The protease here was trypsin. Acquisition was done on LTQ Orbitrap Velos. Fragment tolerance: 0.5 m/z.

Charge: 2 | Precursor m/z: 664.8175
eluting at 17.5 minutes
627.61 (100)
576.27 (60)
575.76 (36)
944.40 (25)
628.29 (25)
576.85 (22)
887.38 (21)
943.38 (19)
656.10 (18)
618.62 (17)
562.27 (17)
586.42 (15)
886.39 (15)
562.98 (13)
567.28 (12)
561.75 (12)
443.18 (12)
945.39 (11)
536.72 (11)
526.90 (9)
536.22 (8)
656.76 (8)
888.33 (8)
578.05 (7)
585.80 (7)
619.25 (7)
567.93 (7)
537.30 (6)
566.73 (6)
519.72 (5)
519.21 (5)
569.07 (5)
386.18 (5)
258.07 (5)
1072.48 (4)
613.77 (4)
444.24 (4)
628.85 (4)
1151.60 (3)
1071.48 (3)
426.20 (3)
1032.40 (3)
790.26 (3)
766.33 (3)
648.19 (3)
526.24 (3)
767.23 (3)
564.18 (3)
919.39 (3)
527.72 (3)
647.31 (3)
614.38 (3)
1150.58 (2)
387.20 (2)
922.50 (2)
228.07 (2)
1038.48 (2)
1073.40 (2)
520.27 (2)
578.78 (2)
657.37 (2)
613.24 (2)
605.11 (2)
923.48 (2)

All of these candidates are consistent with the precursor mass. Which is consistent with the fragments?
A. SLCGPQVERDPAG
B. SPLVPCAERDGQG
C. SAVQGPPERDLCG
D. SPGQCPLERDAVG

Option: C; peptide: SAVQGPPERDLCG. Matches (b and y ions) = 2 for A, 2 for B, 15 for C and 2 for D.

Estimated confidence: 99%
Fragment assignments: 562.98: y5; 886.39: y8; 943.38: y9; 1071.48: y10; 536.72: y10++; 585.80: y11++; 258.07: b3; 386.18: b4; 443.18: b5; 766.33: b8; 922.50: b9; 1150.58: b11; 576.27: b11++; 627.61: b12++; 426.20: b5-NH3; 619.25: b7-H2O; 656.10: p-H2O++; 444.24: b5 13C; 564.18: y5 13C